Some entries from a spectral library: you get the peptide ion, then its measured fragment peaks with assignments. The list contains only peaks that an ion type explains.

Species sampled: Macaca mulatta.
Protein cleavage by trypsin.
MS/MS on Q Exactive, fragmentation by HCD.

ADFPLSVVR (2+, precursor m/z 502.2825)
120.081 100 imm F
158.093 1 y1-17
159.076 4 a2
175.119 17 y1
183.149 11 internal PL-28
187.071 11 b2
211.144 6 internal PL
217.133 4 internal FP-28
245.129 4 internal FP
274.188 1 y2
326.710 5 y6-18^2+
334.140 1 b3
335.716 45 y6^2+
373.255 3 y3
409.251 9 y7^2+
460.288 29 y4
573.372 24 y5
653.398 2 y6-17
670.424 71 y6
817.491 8 y7
Estimated probability: 0.99

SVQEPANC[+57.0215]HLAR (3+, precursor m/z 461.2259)
101.071 12 imm Q
110.072 5 imm H
158.092 1 y1-17
159.113 100 a2
169.097 7 b2-18
175.119 9 y1
186.087 1 internal AN
187.108 17 b2
228.134 1 internal VQ
230.113 11 internal QE-28
240.098 9 internal QE-18
246.156 12 y2
258.108 10 internal QE
283.140 4 internal PAN
315.166 4 b3
328.667 3 y5^2+
359.240 9 y3
385.690 6 y6^2+
421.208 9 y7^2+
469.735 49 y8^2+
496.298 8 y4
525.253 12 y9-18^2+
534.257 1 y9^2+
589.281 10 y10-18^2+
589.777 16 y10-17^2+
656.328 8 y5
770.370 10 y6
841.416 7 y7
938.461 21 y8
Estimated probability: 0.99

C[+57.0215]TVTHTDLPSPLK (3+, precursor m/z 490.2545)
110.072 48 imm H
129.102 72 y1-18
130.086 74 y1-17
133.043 68 a1
147.113 100 y1
173.128 25 internal TV-28
185.092 13 internal PS
201.123 19 internal TV
234.090 29 a2
239.114 21 internal TH
244.075 14 b2-18
260.197 13 y2
262.085 22 b2
271.170 27 y5^2+
357.250 59 y3
399.166 18 b7-18^2+
408.171 30 b7^2+
444.284 25 y4
455.189 12 internal THTD
484.248 17 prec-18^3+
495.276 15 y9-18^2+
504.280 26 y9^2+
541.336 69 y5
545.798 13 y10-18^2+
547.753 12 b10-18^2+
595.331 19 y11-18^2+
604.336 22 y11^2+
645.857 13 y12-18^2+
654.419 18 y6
654.861 13 y12^2+
769.446 22 y7
815.333 18 b7
870.494 32 y8
928.415 17 b8
Estimated probability: 0.99